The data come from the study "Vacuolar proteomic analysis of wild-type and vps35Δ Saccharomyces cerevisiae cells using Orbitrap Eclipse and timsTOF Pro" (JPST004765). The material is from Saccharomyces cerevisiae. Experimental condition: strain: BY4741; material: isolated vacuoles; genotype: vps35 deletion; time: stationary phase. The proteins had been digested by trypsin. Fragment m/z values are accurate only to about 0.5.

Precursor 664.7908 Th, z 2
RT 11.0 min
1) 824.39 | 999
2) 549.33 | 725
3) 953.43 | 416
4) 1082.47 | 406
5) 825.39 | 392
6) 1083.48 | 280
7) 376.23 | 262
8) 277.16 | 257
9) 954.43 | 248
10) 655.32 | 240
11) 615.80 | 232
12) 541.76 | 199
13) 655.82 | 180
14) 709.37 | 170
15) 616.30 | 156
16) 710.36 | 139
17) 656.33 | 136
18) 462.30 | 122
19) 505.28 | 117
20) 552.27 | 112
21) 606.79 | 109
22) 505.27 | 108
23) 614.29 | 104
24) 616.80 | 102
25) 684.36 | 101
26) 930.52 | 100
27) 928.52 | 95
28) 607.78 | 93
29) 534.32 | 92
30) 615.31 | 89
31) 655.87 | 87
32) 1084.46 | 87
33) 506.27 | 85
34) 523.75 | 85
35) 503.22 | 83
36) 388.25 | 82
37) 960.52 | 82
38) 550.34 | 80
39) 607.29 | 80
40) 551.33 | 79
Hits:
1. VFEEN[Deamidated]C[Carbamidomethyl]SSSLR (98%)
Mods: deamidation on N5 and carbamidomethylation on C6
Molecular formula: C54H85N15O22S
Precursor error: -3.3 ppm
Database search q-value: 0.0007
Residues whose order the peaks leave open: V1-F2, S8-R11
Peak annotations: b3 at 376.23, y4 at 462.30, b4 at 505.28, y9^2 at 541.76, y5 at 549.33, y5 isotope at 550.34, precursor-H2O^2 at 655.82, y6 at 709.37, y7 at 824.39, y7 isotope at 825.39, y8 at 953.43, y9 at 1082.47, y9 isotope at 1083.48